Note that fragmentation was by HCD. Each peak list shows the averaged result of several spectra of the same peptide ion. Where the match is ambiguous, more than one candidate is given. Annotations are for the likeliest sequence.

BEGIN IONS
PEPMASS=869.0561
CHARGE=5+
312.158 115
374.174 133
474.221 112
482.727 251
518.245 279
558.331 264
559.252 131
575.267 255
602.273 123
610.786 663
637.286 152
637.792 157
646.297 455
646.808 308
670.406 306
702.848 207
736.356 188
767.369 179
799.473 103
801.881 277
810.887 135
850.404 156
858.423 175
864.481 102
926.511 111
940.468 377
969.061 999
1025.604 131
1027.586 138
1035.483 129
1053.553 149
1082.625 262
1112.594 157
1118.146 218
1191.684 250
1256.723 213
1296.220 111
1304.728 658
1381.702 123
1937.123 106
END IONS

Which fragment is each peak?
558.33  y5
799.47  y7
1027.59  y9
1256.72  y11
1937.12  y17
969.06  y17(2+)
1025.60  y18(2+)
1082.63  y19(2+)
1118.15  y20(2+)
1191.68  y21(2+)
1304.73  y23(2+)
474.22  b4
637.29  b5
736.36  b6
850.40  b7
482.73  b8(2+)
1035.48  b9
518.25  b9(2+)
575.27  b10(2+)
610.79  b11(2+)
646.30  b12(2+)
702.85  b13(2+)
767.37  b14(2+)
810.89  b15(2+)
1296.22  y23-NH3(2+)
602.27  b11-NH3(2+)
637.79  b12-NH3(2+)
801.88  b15-H2O(2+)
858.42  b16-H2O(2+)
374.17  int. PEF
559.25  int. PEFAN
646.81  b12(2+)+i

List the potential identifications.
HHQAYVNNANAALESLPEFANLPVEELITKLDQLPADKK
Estimated confidence: very high, 99%

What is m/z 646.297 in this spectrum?
For m/z 646.297, the assignment is b12(2+): the first 12 residues (HHQAYVNNANAA), charge 2+.

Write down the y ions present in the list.
y5, y7, y9, y11, y17, y18, y19, y20, y21 and y23.